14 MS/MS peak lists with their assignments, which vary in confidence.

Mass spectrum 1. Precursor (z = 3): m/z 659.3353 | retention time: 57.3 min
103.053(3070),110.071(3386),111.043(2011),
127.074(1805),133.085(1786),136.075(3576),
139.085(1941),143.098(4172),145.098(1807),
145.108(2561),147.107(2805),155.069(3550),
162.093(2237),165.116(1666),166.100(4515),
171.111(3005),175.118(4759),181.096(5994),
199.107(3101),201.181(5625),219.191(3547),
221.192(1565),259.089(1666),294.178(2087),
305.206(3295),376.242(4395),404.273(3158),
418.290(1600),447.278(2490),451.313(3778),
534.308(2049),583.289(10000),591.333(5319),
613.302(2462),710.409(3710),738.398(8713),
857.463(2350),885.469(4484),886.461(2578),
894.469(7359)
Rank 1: [+304.2054]-AASGFFVPTLPS[+79.9663]NQR
Assignment confidence: high, 95%
Competing matches: none
Share of listed intensity explained: 40% | Source protein: Polyadenylate-binding protein (pAbp, P21187) | Protein's organism: Drosophila melanogaster | Neutral mass: 1974.984 Da
Fragment annotation:
y1 175.118
whole tag 305.206
b1 376.242
b2 447.278
b3 534.308
y5-H3PO4 583.289
b4 591.333
a5 710.409
b5 738.398
b6 885.469
y8-H3PO4 894.469

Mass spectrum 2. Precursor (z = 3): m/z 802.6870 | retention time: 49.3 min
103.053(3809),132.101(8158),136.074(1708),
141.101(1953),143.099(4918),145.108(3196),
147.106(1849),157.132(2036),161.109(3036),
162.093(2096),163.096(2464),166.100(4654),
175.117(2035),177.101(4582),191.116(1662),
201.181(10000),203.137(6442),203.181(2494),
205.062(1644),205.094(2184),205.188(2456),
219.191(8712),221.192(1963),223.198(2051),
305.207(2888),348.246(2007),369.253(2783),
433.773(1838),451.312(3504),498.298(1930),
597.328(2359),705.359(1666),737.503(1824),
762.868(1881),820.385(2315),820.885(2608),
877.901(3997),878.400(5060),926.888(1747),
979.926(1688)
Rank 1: [+304.2054]-K[+304.2054]EES[+79.9663]ESEDDDM[+15.9949]GFAL
Assignment confidence: high, 85%
Competing matches: [+304.2054]-K[+304.2054]EESES[+79.9663]EDDDM[+15.9949]GFAL - very low, 10%
These differ only in where the modification sits.
Share of listed intensity explained: 39% | Neutral mass: 2405.039 Da
Fragment annotation under the best match:
y1 132.101
y2 203.137
whole tag 305.207
b1^2+ 369.253
b2^2+ 433.773
b3^2+ 498.298
b5-H3PO4^2+ 597.328
b7-H3PO4^2+ 705.359
b1 737.503
b8-H3PO4^2+ 762.868
b9-H3PO4^2+ 820.385
b9-H3PO4^2+ M+1 820.885
b10-H3PO4^2+ 877.901
b10-H3PO4^2+ M+1 878.400
b10^2+ 926.888
b12-H3PO4^2+ 979.926

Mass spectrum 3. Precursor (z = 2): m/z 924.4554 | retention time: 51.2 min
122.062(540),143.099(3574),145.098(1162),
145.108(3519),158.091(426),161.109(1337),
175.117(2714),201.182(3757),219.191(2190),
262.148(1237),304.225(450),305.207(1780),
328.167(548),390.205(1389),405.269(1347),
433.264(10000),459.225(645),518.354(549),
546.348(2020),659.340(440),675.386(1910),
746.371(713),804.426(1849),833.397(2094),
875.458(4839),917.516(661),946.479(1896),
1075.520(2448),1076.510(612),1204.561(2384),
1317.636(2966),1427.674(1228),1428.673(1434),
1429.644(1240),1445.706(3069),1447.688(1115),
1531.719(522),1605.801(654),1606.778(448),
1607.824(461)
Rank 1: [+304.2054]-QLEELSSSLS[+79.9663]QSR
Assignment confidence: high, 95%
Competing matches: none
Share of listed intensity explained: 61% | Source protein: Accessory gland protein Acp36DE (Acp36DE, Q9V3R1) | Protein's organism: Drosophila melanogaster | Neutral mass: 1846.896 Da
Fragment annotation:
y1-NH3 158.091
y1 175.117
y2 262.148
whole tag 305.207
y3 390.205
a1 405.269
b1 433.264
y4-H3PO4 459.225
a2 518.354
b2 546.348
y6-H3PO4 659.340
b3 675.386
y7-H3PO4 746.371
b4 804.426
y8-H3PO4 833.397
prec-H3PO4^2+ 875.458
b5 917.516
y9-H3PO4 946.479
y10-H3PO4 1075.520
y11-H3PO4 1204.561
y12-H3PO4 1317.636

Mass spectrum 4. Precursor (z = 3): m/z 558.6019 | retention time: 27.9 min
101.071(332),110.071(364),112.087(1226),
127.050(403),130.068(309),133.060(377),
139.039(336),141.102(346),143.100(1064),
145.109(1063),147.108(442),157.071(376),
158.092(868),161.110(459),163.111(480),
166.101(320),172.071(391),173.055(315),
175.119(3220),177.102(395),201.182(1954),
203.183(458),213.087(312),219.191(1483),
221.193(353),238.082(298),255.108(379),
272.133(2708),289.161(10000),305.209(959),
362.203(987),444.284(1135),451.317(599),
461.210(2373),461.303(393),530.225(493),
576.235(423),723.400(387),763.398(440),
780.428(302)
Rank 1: [+304.2054]-RFDGFGNN[+0.9840]GDNR
Assignment confidence: low, 60%
Competing matches: another sequence or form - low, 40%
Neutral mass: 1672.784 Da
Fragment annotation:
imm. R-NH3 112.087
y1-NH3 158.092
internal GN 172.071
internal DG 173.055
y1 175.119
y2-NH3 272.133
y2 289.161
whole tag 305.209
b3^2+ 362.203
y4 461.210
y5 576.235
b3 723.400
b4-NH3 763.398
b4 780.428

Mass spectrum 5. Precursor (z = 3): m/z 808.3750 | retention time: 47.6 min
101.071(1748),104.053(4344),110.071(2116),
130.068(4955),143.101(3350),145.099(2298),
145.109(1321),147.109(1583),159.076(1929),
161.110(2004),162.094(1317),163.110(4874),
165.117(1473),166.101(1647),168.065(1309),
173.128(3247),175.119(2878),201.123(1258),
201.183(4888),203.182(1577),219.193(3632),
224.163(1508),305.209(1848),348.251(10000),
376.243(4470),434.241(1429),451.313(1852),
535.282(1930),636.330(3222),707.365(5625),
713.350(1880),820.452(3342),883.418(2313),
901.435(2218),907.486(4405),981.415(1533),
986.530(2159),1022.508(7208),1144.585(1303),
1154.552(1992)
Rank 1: [+304.2054]-ES[+79.9663]LT[+79.9663]SIGTM[+15.9949]N[+0.9840]SIATTATSR with an M+1 precursor
Assignment confidence: moderate, 65%
Competing matches: [+304.2054]-ES[+79.9663]LTS[+79.9663]IGTM[+15.9949]NSIATTATSR with an M+2 precursor - very low, 10%; [+304.2054]-ES[+79.9663]LT[+79.9663]SIGTM[+15.9949]NSIATTATSR with an M+2 precursor - very low, 5%; another sequence or form - very low, 20%
Neutral mass: 2422.103 Da (M+1 peak)
Fragment annotation under the best match:
imm. M 104.053
y1 175.119
y5 535.282
y6 636.330
y7 707.365
y8 820.452
y9 907.486
y10 1022.508

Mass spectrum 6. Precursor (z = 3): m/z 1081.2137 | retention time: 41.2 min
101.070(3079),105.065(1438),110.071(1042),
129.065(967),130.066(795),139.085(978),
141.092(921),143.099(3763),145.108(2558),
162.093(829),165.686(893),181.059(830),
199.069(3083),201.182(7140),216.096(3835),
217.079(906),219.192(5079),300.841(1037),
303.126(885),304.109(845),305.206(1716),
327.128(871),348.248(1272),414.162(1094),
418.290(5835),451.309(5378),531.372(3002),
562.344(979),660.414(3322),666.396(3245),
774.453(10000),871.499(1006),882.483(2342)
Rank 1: [+304.2054]-LLENPPVSESQSQSESQSQSESQK[+304.2054]
Assignment confidence: high, 90%
Competing matches: none
Share of listed intensity explained: 49% | Source protein: Accessory gland protein Acp36DE (Acp36DE, Q9V3R1) | Protein's organism: Drosophila melanogaster | Neutral mass: 3240.619 Da
Fragment annotation:
imm. Q 101.070
internal SQS 303.126
internal SES 304.109
whole tag 305.206
b1 418.290
y1 451.309
b2 531.372
y2-NH3 562.344
b3 660.414
y3 666.396
b4 774.453
b5 871.499

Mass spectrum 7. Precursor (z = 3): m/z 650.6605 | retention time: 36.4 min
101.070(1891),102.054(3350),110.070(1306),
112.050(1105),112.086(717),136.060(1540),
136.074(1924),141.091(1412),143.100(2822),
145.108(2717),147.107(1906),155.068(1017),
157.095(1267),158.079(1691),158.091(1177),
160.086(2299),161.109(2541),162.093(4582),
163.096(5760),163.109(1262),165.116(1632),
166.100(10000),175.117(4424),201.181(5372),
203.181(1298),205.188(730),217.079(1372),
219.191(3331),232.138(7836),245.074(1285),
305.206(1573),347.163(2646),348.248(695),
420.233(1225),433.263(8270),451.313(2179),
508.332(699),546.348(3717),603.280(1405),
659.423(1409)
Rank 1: [+304.2054]-QILSEEDEVQQN[+0.9840]GR
Assignment confidence: moderate, 80%
Competing matches: another sequence or form - very low, 20%
Neutral mass: 1948.960 Da
Fragment annotation:
imm. Q 101.070
imm. E 102.054
imm. R-NH3 112.086
y1-NH3 158.091
y1 175.117
y2 232.138
y3 347.163
b1 433.263
b2 546.348
y5 603.280

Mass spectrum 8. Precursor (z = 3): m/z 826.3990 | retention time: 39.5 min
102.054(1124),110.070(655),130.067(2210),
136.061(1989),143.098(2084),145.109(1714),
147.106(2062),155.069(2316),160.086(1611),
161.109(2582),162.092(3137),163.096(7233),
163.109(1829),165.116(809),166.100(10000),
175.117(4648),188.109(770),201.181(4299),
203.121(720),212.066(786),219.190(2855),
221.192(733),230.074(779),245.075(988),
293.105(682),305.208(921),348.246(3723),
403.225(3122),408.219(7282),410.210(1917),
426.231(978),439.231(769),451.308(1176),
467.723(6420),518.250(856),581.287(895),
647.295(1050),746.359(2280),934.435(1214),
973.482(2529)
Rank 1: [+304.2054]-RNEDDINNNNNIVEDVER with an M+1 precursor
Assignment confidence: low, 55%
Competing matches: [+304.2054]-RNEDDINNNN[+0.9840]NIVEDVER - very low, 25%; [+304.2054]-RNEDDINN[+0.9840]NNNIVEDVER - very low, 10%; [+304.2054]-RNEDDINNN[+0.9840]NNIVEDVER - very low, 5%
A deamidated peptide is hard to tell from a heavier isotope of the unmodified one.
Source protein: ATP-dependent RNA helicase vasa (vas, P09052) | Protein's organism: Drosophila melanogaster | Neutral mass: 2476.175 Da (M+1 peak)
Fragment annotation under the best match:
imm. E 102.054
y1 175.117
whole tag 305.208
y3 403.225
b4^2+ 410.210
b5^2+ 467.723
y4 518.250
b7^2+ 581.287
y5 647.295
y6 746.359
b5 934.435
y8 973.482

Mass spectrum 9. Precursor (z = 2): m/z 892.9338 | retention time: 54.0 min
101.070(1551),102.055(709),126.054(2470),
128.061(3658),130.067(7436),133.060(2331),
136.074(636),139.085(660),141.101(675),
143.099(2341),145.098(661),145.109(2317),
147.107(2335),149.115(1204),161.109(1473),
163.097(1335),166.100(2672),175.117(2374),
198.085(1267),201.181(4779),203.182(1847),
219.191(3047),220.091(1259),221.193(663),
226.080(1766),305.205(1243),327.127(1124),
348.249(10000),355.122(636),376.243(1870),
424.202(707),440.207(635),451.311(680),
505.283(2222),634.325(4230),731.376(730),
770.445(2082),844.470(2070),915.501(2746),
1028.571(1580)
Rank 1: [+304.2054]-AEEPIAIIS[+79.9663]QESN
Assignment confidence: high, 95%
Competing matches: none
Share of listed intensity explained: 37% | Source protein: Cuticular protein 49Ae (Cpr49Ae, Q95RB2) | Protein's organism: Drosophila melanogaster | Neutral mass: 1783.853 Da
Fragment annotation:
imm. Q 101.070
imm. E 102.055
y1 133.060
y2 220.091
a1 348.249
b1 376.243
b2 505.283
b3 634.325
b4 731.376
b5 844.470
b6 915.501
b7 1028.571

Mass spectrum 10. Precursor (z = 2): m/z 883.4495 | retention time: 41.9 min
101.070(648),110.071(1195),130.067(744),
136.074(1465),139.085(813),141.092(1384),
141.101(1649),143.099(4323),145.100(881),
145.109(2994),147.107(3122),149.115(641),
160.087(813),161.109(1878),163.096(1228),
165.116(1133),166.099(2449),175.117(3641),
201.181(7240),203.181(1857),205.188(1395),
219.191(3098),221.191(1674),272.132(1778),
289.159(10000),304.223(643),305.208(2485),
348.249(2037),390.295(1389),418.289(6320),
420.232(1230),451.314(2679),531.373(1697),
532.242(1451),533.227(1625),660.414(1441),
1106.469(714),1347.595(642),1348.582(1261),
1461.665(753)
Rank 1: [+304.2054]-LLEATQSADEN[+0.9840]NR
Assignment confidence: high, 95%
Competing matches: none
Share of listed intensity explained: 39% | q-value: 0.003 | Source protein: Tropomyosin-2 (Tm2, P09491) | Protein's organism: Drosophila melanogaster | Neutral mass: 1764.884 Da
Fragment annotation:
imm. Q 101.070
y1 175.117
y2-NH3 272.132
y2 289.159
whole tag 305.208
a1 390.295
b1 418.289
b2 531.373
y4 533.227
b3 660.414
y10 1106.469
y12 1348.582

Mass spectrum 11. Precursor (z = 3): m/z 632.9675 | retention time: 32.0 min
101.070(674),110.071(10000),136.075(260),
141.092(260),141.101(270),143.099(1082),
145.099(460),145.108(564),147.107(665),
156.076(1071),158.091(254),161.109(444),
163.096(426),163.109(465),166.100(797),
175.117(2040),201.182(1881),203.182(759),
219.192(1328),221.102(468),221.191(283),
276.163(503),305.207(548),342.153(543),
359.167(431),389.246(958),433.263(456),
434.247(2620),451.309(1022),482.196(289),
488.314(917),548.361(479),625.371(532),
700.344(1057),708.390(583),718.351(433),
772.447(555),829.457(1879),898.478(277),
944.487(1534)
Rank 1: [+304.2054]-ESS[+79.9663]QHN[+0.9840]GFHVLTR
Assignment confidence: high, 90%
Competing matches: none
Share of listed intensity explained: 60% | Neutral mass: 1895.881 Da
Fragment annotation:
imm. Q 101.070
imm. H 110.071
y1-NH3 158.091
y1 175.117
y2 276.163
whole tag 305.207
internal GFH 342.153
y3 389.246
b1 434.247
y4 488.314
y5 625.371
b4-H3PO4 718.351
y6 772.447
y7 829.457
y8 944.487

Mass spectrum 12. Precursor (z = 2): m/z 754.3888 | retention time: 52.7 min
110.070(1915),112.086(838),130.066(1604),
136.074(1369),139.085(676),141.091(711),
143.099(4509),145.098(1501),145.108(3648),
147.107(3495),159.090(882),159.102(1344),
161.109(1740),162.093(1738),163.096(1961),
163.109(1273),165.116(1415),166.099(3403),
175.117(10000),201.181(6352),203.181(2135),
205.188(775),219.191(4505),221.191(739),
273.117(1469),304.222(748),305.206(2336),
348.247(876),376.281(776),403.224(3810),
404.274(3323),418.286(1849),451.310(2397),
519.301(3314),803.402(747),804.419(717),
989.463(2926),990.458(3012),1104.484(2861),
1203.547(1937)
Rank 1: [+304.2054]-VN[+0.9840]GEVWDLDR
Assignment confidence: high, 90%
Competing matches: none
Share of listed intensity explained: 38% | Source protein: threonine--tRNA ligase (ThrRS, Q8MRL7) | Protein's organism: Drosophila melanogaster | Neutral mass: 1506.763 Da
Fragment annotation:
imm. R-NH3 112.086
imm. W 159.090
y1 175.117
y2-NH3 273.117
a1 376.281
y3 403.224
b1 404.274
b2 519.301
y6 803.402
b5 804.419
y8 989.463
y8 M+1 990.458
y9 1104.484

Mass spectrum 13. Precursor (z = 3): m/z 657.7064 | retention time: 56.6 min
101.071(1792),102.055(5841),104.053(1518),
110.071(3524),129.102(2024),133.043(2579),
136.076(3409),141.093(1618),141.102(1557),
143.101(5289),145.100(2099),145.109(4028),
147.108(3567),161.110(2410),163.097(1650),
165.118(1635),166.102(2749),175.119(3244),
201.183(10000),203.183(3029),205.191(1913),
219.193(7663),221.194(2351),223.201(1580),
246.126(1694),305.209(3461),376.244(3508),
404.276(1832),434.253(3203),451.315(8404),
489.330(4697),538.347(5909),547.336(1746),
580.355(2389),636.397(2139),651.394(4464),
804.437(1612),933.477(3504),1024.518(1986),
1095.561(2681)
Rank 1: [+304.2054]-ELQEELIC[+57.0215]ISK[+304.2054] with an M+1 precursor
Assignment confidence: very high, 99%
Competing matches: none
Share of listed intensity explained: 29% | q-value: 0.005 | Neutral mass: 1970.097 Da (M+1 peak)
Fragment annotation:
imm. Q 101.071
imm. E 102.055
imm. C(cam) 133.043
whole tag 305.209
b1 434.253
y1 451.315
y2 538.347
b2 547.336
b4 804.437
b5 933.477

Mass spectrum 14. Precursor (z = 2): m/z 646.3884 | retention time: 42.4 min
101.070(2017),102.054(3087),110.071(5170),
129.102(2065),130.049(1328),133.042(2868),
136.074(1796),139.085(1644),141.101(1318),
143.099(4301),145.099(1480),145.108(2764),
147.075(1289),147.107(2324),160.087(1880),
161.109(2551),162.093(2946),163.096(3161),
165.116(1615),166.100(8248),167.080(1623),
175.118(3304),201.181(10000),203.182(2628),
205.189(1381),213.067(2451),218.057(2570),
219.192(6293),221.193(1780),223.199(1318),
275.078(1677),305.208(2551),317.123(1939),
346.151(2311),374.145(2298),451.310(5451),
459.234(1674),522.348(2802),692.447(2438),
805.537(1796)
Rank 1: IGC[+57.0215]GVIGIAK[+304.2054]
Assignment confidence: moderate, 65%
Competing matches: another sequence or form - very low, 35%
Neutral mass: 1290.762 Da
Fragment annotation:
imm. C(cam) 133.042
y1 451.310
y2 522.348
y4 692.447
y5 805.537

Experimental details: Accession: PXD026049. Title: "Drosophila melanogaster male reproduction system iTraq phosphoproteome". Source species: Drosophila melanogaster. The study asks how Wolbachia (wMel) infection changes the phosphoproteome of the male reproductive system of Drosophila melanogaster, in relation to spermatogenesis. Male reproductive systems from Wolbachia-infected flies and uninfected (Wolbachia-free) flies were compared in three biological replicates each using iTRAQ labelling and phosphopeptide enrichment. Recorded for this sample: material: male reproductive system (testis, accessory gland, ejaculatory duct, ejaculatory bulb); extract: TiO2 phosphopeptide enrichment; mixed conditions: Wolbachia wMel-infected and uninfected males, 3 replicates each. Protease for the digest: trypsin. Peptides were fragmented with HCD and the spectra were recorded on Q Exactive HF.